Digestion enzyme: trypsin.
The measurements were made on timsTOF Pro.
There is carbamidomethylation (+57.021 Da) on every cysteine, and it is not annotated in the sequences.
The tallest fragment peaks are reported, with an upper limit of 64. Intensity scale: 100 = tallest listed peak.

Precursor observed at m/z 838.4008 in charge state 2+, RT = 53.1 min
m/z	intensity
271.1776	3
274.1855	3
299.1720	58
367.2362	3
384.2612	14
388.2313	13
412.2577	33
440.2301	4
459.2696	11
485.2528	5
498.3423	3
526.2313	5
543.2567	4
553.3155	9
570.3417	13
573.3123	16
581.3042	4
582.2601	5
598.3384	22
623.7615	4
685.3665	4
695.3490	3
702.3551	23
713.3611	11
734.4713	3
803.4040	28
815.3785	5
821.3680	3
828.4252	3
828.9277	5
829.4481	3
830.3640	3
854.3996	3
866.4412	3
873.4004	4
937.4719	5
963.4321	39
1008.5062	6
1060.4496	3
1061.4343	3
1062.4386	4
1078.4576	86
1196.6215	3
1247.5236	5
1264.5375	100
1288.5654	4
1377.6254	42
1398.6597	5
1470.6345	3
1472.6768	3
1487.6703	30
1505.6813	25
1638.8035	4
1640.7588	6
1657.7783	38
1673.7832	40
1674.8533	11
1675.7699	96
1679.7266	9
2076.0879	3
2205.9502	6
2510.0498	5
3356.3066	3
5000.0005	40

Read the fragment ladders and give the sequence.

The precursor is at m/z 838.4008, its charge is 2+, and its neutral mass is 1674.787 Da.

y series, read from the C-terminus, beginning at water plus a proton (19.018):
y2 274.1855: +255.1677 = possibly R + V (order not shown)
y3 388.2313: +114.0458 = N
y4 459.2696: +71.0383 = A
y5 573.3123: +114.0427 = N
y6 702.3551: +129.0428 = E
y7 803.4040: +101.0489 = T
y8 963.4321: +160.0281 = C(+57.02)
y9 1078.4576: +115.0255 = D
y10 1264.5375: +186.0799 = W
y11 1377.6254: +113.0879 = L/I
y12 1505.6813: +128.0559 = Q
MH+ exceeds the last y ion by 170.11, corresponding to possibly A + V, or G + L/I (order not shown)

b ladder as read from the N-terminus, with a proton (1.007) as the base:
b? 299.1720: +298.1647 = a stretch that the mass alone does not identify
b? 412.2577: +113.0857 = L/I
b? 598.3384: +186.0807 = W
b? 713.3611: +115.0227 = D
b? 873.4004: +160.0393 = C(+57.02)
b? 1288.5654: +415.1650 = a stretch that the mass alone does not identify
MH+ - H2O - last b ion: 369.22 = a stretch that the mass alone does not identify

What the steps support is [170.11 Da]QLWDCTENAN[255.1677 Da]; they leave the rest open. L stands for leucine or isoleucine, which have the same mass.

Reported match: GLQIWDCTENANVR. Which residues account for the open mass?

GL weighs 170.106, for the gap of 170.11.
VR weighs 255.170, for the gap of 255.1677.
Whole peptide: calculated 1674.778 Da, measured 1674.787.

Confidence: 0.99
Fragment ions:
  271.1776 a3
  274.1855 y2
  299.1720 b3
  384.2612 a4
  388.2313 y3
  412.2577 b4
  459.2696 y4
  543.2567 internal QIWD
  570.3417 a5
  573.3123 y5
  581.3042 b5-17
  598.3384 b5
  623.7615 y10-18(2+)
  685.3665 a6
  695.3490 b6-18
  702.3551 y6
  713.3611 b6
  803.4040 y7
  873.4004 b7
  963.4321 y8
  1060.4496 y9-18
  1061.4343 y9-17
  1078.4576 y9
  1247.5236 y10-17
  1264.5375 y10
  1288.5654 b11
  1377.6254 y11
  1487.6703 y12-18
  1505.6813 y12